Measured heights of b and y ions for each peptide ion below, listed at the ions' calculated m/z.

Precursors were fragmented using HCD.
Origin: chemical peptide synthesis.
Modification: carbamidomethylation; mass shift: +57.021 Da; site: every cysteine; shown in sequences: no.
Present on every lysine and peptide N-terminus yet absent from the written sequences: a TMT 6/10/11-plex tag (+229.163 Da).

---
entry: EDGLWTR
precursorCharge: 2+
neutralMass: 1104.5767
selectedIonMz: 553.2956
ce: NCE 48
MZ: [175.119, 276.167, 359.213, 462.246, 474.240, 531.261, 575.330, 632.352, 644.345, 747.378, 830.425]
int: [999, 100, 110, 80, 320, 749, 20, 360, 280, 60, 30]
ann: ["y1", "y2", "b1", "y3", "b2", "b3", "y4", "y5", "b4", "y6", "b5"]

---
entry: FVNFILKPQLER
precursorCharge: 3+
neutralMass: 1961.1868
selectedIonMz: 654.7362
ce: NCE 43
MZ: [175.119, 304.162, 377.239, 417.246, 476.307, 500.311, 545.304, 556.853, 590.350, 613.395, 642.357, 660.926, 686.929, 737.418, 743.951, 773.482, 793.485, 850.502, 894.545, 963.586, 999.615, 1112.699, 1225.783, 1372.851, 1486.894]
int: [999, 100, 859, 100, 450, 60, 60, 90, 869, 70, 789, 370, 70, 629, 100, 90, 120, 300, 80, 190, 130, 260, 120, 70, 80]
ann: ["y1", "y2", "b1", "y3", "b2", "y6^2", "y4", "y7^2", "b3", "y8^2", "y5", "b7^2", "y9^2", "b4", "y10^2", "b9^2", "y11^2", "b5", "b11^2", "b6", "y6", "y7", "y8", "y9", "y10"]

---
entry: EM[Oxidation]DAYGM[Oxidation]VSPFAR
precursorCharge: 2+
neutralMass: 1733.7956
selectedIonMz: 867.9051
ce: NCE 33
MZ: [175.119, 359.213, 490.277, 577.309, 621.275, 676.378, 692.312, 855.376, 880.435, 1114.535]
int: [999, 999, 714, 285, 999, 143, 285, 285, 143, 285]
ann: ["y1", "b1", "y4", "y5", "b3", "y6", "b4", "b5", "y8", "y10"]

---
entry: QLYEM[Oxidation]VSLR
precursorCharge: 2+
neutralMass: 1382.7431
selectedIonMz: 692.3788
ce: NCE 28
MZ: [175.119, 288.203, 358.229, 375.235, 471.313, 474.303, 621.339, 634.376, 750.381, 763.419, 910.454, 913.445, 1009.523, 1026.529, 1096.555]
int: [979, 140, 999, 130, 659, 150, 170, 400, 70, 639, 220, 190, 130, 170, 80]
ann: ["y1", "y2", "b1", "y3", "b2", "y4", "y5", "b3", "y6", "b4", "b5", "y7", "b6", "y8", "b7"]